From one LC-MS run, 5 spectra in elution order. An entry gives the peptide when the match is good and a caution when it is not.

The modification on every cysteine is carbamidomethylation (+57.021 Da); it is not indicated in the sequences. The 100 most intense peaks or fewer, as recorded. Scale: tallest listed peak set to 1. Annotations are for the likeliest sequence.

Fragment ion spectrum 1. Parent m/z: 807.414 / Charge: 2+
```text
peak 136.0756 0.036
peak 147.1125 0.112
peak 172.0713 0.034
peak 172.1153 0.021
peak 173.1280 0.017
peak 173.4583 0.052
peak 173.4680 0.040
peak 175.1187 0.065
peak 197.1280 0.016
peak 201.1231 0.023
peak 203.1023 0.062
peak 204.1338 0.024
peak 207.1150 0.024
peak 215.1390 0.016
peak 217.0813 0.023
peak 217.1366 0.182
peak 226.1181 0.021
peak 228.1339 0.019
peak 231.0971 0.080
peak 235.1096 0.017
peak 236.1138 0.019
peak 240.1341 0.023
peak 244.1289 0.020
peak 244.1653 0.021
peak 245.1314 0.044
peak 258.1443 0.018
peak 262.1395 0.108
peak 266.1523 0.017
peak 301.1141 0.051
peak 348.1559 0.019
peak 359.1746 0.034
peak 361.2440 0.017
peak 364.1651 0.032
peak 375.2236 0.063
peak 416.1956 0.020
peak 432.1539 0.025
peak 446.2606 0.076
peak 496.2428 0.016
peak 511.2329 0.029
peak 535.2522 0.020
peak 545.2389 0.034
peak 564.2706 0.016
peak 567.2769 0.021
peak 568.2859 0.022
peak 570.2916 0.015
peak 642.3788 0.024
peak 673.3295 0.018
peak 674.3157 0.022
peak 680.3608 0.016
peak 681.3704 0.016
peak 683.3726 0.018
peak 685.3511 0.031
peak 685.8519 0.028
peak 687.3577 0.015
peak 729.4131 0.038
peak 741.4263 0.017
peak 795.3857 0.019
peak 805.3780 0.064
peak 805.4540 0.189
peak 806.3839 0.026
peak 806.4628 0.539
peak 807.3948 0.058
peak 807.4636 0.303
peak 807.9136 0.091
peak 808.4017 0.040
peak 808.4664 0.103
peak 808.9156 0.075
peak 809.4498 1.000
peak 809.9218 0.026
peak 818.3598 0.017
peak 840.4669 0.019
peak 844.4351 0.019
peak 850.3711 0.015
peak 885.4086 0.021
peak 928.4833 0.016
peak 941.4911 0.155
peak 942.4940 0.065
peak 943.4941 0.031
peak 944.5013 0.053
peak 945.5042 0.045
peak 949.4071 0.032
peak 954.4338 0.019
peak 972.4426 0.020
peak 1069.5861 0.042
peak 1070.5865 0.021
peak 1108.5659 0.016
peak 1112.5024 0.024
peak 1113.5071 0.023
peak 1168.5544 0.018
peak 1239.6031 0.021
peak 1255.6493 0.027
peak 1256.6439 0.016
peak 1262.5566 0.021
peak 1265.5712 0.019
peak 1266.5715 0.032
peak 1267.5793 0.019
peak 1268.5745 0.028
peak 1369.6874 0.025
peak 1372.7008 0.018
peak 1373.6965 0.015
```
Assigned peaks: 147.1125: y1 | 217.1366: a2 | 244.1289: y2-18 | 245.1314: b2 | 262.1395: y2 | 301.1141: NGE internal | 359.1746: b3 | 375.2236: y3 | 416.1956: b4 | 446.2606: y4 | 496.2428: PDSPV internal | 535.2522: b10(2+) | 545.2389: b5 | 567.2769: PDSPVA internal | 642.3788: y6 | 673.3295: b6 | 685.3511: y13(2+) | 685.8519: y13(2+) 13C | 729.4131: y7 | 844.4351: y8 | 885.4086: b8 | 941.4911: y9 | 942.4940: y9 13C | 943.4941: y9 13C2 | 954.4338: b9-18 | 972.4426: b9 | 1069.5861: y10 | 1070.5865: y10 13C | 1168.5544: b11 | 1239.6031: b12 | 1255.6493: y12 | 1256.6439: y12 13C | 1369.6874: y13
Peptide: MINGEKPDSPVALDK
P(correct): 0.99

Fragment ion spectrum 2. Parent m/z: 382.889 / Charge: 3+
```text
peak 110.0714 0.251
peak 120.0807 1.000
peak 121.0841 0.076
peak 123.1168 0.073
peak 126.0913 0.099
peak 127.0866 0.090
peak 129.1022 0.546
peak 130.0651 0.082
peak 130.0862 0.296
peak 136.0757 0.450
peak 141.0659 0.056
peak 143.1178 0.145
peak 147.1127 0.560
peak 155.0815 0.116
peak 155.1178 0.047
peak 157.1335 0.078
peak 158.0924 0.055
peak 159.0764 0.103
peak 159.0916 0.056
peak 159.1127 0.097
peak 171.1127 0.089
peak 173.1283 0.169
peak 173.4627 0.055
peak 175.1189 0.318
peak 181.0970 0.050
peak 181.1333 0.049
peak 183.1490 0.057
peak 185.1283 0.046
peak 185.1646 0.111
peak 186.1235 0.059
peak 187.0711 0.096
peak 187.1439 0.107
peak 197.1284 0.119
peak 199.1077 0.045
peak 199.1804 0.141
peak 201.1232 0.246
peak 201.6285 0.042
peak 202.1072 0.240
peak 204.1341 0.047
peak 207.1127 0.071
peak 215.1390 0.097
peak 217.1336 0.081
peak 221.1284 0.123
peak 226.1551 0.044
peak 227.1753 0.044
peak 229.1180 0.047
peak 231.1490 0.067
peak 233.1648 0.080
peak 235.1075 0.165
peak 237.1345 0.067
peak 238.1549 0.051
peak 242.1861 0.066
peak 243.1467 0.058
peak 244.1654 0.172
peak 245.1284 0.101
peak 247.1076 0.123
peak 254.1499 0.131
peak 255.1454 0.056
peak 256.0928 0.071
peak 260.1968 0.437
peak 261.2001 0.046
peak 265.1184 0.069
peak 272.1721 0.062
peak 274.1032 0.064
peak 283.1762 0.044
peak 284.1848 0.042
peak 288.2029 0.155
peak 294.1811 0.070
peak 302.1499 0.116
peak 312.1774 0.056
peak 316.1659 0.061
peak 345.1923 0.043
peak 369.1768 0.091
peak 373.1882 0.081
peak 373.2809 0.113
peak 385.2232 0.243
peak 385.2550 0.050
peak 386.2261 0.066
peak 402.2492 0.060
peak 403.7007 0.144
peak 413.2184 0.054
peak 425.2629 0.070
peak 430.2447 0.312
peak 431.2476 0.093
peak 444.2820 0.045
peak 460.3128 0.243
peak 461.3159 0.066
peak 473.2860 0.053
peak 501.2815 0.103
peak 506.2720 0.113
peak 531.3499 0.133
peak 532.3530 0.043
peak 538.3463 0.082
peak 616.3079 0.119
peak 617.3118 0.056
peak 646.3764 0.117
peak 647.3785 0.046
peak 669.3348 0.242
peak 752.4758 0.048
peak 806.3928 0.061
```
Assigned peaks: 120.0807: F immonium | 121.0841: F immonium 13C | 129.1022: y1-18 | 130.0862: y1-17 | 147.1127: y1 | 186.1235: b2 | 187.1439: y3(2+) | 207.1127: b4-17(2+) | 242.1861: y2-18 | 256.0928: DAS-18 internal | 260.1968: y2 | 261.2001: y2 13C | 274.1032: DAS internal | 283.1762: b3 | 302.1499: GPF internal | 316.1659: PFA internal | 373.1882: GPFA internal | 373.2809: y3 | 402.2492: a4 | 413.2184: b4-17 | 430.2447: b4 | 431.2476: b4 13C | 460.3128: y4 | 461.3159: y4 13C | 473.2860: a5 | 501.2815: b5 | 531.3499: y5 | 532.3530: y5 13C | 616.3079: b6 | 617.3118: b6 13C | 646.3764: y6 | 647.3785: y6 13C | 669.3348: b7-18
Peptide: KGPFADASLLK
P(correct): 0.75
Alternatives: KGPFADASILK 0.20

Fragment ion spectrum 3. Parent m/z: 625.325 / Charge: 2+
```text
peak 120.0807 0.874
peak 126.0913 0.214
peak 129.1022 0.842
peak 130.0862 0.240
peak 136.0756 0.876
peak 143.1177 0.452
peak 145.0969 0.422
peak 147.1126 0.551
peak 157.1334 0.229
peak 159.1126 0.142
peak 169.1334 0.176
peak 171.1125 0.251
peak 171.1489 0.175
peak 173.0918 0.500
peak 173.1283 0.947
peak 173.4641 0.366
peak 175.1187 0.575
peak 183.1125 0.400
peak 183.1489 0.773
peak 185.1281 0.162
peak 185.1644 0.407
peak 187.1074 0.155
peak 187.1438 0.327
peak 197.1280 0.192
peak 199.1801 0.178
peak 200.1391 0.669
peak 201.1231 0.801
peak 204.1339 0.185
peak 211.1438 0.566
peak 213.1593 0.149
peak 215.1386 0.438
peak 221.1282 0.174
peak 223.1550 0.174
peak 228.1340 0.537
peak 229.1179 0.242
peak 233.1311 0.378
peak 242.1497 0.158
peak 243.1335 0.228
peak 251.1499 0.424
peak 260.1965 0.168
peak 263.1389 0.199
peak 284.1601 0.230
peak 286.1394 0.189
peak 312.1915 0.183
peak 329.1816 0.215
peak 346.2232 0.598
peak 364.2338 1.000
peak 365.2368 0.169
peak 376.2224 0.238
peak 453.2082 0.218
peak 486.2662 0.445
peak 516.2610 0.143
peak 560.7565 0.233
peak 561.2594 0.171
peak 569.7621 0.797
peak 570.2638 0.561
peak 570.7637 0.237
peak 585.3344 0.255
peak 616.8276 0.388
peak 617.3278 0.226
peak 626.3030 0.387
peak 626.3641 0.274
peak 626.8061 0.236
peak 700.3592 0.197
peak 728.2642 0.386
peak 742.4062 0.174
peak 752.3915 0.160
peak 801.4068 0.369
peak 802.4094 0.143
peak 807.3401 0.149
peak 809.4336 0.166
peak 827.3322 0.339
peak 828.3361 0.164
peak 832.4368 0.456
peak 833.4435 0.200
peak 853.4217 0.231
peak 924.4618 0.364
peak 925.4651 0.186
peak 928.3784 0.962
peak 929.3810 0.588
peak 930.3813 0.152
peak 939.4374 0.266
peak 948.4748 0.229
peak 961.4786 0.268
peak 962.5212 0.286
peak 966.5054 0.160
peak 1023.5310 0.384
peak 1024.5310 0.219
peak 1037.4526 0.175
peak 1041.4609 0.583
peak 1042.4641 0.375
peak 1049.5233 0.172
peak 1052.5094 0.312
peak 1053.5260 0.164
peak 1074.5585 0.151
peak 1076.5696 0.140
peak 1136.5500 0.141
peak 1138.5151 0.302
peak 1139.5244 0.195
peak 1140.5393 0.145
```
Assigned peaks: 120.0807: F immonium | 173.1283: a2 | 175.1187: y1 | 183.1125: b2-18 | 201.1231: b2 | 284.1601: b3-18 | 486.2662: y4 | 516.2610: y9-18(2+) | 585.3344: y5 | 700.3592: y6 | 801.4068: y7 | 802.4094: y7 13C | 948.4748: y8 | 1049.5233: y9 | 1136.5500: y10
Peptide: ISTFTDVPVDR
P(correct): 0.99

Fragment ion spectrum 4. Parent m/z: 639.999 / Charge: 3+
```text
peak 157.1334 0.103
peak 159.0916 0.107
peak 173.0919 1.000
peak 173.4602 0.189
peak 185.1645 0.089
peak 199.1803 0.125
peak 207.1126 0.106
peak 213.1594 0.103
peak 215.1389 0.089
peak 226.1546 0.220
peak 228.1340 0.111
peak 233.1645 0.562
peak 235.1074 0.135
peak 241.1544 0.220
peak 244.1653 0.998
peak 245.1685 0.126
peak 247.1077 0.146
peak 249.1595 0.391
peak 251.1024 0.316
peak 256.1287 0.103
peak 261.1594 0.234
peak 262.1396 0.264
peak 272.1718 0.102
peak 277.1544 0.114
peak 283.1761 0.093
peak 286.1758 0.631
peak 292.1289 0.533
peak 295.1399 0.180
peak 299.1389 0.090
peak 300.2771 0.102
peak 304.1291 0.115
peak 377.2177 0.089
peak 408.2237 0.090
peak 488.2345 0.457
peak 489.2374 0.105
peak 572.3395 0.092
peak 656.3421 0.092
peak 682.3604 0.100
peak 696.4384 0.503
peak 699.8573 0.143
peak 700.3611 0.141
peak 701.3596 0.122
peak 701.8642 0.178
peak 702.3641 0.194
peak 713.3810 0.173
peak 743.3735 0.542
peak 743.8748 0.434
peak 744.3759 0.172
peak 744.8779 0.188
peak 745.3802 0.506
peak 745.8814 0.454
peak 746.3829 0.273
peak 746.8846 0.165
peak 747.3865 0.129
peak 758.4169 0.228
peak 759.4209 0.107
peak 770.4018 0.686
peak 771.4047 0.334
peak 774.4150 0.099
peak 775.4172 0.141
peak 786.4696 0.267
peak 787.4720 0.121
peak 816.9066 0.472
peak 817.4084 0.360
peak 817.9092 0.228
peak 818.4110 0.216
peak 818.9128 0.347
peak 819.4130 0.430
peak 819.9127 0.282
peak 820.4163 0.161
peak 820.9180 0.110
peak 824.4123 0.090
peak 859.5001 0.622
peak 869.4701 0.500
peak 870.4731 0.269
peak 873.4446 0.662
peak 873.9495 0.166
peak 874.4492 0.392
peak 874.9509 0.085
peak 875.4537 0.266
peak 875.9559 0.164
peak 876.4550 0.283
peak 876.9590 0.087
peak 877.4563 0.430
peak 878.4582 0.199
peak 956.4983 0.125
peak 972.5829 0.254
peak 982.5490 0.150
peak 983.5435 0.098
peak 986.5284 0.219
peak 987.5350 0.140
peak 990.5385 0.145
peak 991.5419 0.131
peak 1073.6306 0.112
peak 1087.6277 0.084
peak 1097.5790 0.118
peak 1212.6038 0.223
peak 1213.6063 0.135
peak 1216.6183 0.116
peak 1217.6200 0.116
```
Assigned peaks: 173.0919: b2 | 262.1396: y2 | 283.1761: GPK internal | 286.1758: b3 | 488.2345: y4 | 489.2374: y4 13C | 656.3421: y12(2+) | 699.8573: y13(2+) | 700.3611: y13(2+) 13C | 713.3810: y6 | 743.3735: y14(2+) | 743.8748: y14(2+) 13C | 744.3759: y14(2+) 13C2 | 744.8779: y14(2+) 13C3 | 770.4018: y7 | 771.4047: y7 13C | 816.9066: y15(2+) | 817.4084: y15(2+) 13C | 817.9092: y15(2+) 13C2 | 818.4110: y15(2+) 13C3 | 869.4701: y8 | 870.4731: y8 13C | 873.4446: y16(2+) | 873.9495: y16(2+) 13C | 982.5490: y9 | 983.5435: y9 13C | 1097.5790: y10 | 1212.6038: y11 | 1213.6063: y11 13C
Peptide: TALFSSVDDIVGPKPEDK
P(correct): 0.99
Likely co-fragmented peptide: GAYIDWNTLPK, charge 2, m/z 639.33; its peaks: 244.1653: y2 | 292.1289: b3 | 572.3395: y5 | 758.4169: y6 | 986.5284: y8

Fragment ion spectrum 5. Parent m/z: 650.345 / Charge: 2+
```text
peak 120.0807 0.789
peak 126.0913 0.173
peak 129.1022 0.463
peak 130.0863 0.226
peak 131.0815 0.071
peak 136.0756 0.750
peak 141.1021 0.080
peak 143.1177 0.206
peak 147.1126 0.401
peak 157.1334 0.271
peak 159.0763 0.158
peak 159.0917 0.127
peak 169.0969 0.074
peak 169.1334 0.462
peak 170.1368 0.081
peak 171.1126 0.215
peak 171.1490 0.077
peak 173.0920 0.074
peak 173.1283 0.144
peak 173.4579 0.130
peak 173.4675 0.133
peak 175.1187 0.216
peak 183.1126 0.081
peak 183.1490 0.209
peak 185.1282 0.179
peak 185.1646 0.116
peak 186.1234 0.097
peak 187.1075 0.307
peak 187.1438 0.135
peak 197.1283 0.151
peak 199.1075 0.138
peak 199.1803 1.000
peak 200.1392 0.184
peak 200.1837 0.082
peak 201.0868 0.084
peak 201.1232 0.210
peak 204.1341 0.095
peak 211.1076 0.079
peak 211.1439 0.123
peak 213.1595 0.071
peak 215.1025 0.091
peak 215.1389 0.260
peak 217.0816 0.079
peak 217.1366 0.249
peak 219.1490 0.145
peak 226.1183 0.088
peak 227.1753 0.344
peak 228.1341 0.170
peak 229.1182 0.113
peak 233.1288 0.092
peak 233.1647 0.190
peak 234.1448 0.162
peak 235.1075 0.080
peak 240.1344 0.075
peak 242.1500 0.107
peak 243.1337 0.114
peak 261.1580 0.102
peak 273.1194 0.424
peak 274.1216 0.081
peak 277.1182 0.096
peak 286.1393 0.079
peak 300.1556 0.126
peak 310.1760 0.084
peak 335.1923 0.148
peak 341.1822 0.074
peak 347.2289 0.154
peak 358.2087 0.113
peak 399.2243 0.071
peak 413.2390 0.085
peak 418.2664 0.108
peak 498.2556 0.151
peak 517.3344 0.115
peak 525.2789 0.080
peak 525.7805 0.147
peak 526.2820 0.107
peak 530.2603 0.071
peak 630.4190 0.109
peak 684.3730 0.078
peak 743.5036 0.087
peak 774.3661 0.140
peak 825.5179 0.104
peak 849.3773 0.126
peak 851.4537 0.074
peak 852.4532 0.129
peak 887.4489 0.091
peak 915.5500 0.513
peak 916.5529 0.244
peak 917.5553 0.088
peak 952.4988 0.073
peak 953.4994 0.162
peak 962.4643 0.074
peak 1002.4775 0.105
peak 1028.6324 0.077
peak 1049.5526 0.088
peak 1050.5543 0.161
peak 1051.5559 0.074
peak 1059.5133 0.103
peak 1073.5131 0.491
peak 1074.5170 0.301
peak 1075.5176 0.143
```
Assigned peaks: 120.0807: F immonium | 129.1022: y1-18 | 130.0863: y1-17 | 136.0756: Y immonium | 147.1126: y1 | 199.1803: a2 | 200.1837: a2 13C | 227.1753: b2 | 234.1448: y2 | 300.1556: IAD internal | 335.1923: y3 | 413.2390: b4 | 498.2556: y4 | 774.3661: y6 | 887.4489: y7 | 1002.4775: y8 | 1073.5131: y9 | 1074.5170: y9 13C | 1075.5176: y9 13C2
Peptide: IIADIFEYTSK
P(correct): 0.99
Likely co-fragmented peptide: TGNIGDIIVATVK, charge 2, m/z 650.88; its peaks: 159.0763: b2 | 273.1194: b3 | 347.2289: y3 | 418.2664: y4 | 517.3344: y5 | 630.4190: y6 | 743.5036: y7 | 915.5500: y9 | 1028.6324: y10

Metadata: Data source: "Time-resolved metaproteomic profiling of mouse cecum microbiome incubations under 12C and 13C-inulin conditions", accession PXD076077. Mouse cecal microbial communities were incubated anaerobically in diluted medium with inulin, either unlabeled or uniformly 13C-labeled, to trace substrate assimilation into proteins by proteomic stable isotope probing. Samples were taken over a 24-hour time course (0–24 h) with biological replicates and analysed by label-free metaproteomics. Peptides were generated by digestion with trypsin. Fragment spectra were generated by HCD and measured on Orbitrap Fusion.